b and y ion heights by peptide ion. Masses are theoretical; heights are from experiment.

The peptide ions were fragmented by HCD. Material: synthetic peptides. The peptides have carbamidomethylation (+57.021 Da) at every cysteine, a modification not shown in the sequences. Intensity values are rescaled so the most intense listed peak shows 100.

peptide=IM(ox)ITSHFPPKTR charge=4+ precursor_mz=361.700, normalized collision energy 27
175.119 26 y1
251.161 6 y4²⁺
261.127 14 b2
276.167 25 y2
294.836 4 y7³⁺
299.687 66 y5²⁺
323.847 3 y8³⁺
350.178 9 b6²⁺
357.530 9 y9³⁺
373.221 17 y6²⁺
374.211 2 b3
395.224 8 y10³⁺
404.262 11 y3
423.713 6 b7²⁺
441.751 25 y7²⁺
444.236 8 y11³⁺
475.258 4 b4
485.267 20 y8²⁺
501.314 53 y4
535.791 69 y9²⁺
592.333 9 y10²⁺
598.367 100 y5
699.349 5 b6
745.436 20 y6
846.418 3 b7

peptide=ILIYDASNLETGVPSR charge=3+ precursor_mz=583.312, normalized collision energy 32
175.119 15 y1
227.175 53 b2
340.259 11 b3
359.204 100 y3
458.272 12 y4
515.294 52 y5
616.341 67 y6
745.384 39 y7
890.462 8 b8
1003.546 7 b9
1059.543 10 y10

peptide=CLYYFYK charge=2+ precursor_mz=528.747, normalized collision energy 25
147.113 9 y1
274.122 36 b2
310.176 14 y2
392.189 3 y5²⁺
437.185 11 b3
457.245 15 y3
600.249 3 b4
620.308 28 y4
747.317 2 b5
783.371 100 y5
896.455 10 y6

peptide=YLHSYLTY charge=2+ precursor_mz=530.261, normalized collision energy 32
182.081 100 y1
277.155 17 b2
283.129 43 y2
414.214 30 b3
439.724 5 b7²⁺
501.246 29 b4
646.308 26 y5
664.309 27 b5
777.393 25 b6
878.441 7 b7

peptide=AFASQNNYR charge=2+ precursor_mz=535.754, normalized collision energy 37
175.119 14 y1
219.113 61 b2
290.150 7 b3
338.182 8 y2
391.183 2 y6²⁺
452.225 8 y3
566.268 28 y4
694.327 23 y5
781.359 70 y6
852.396 100 y7
999.464 3 y8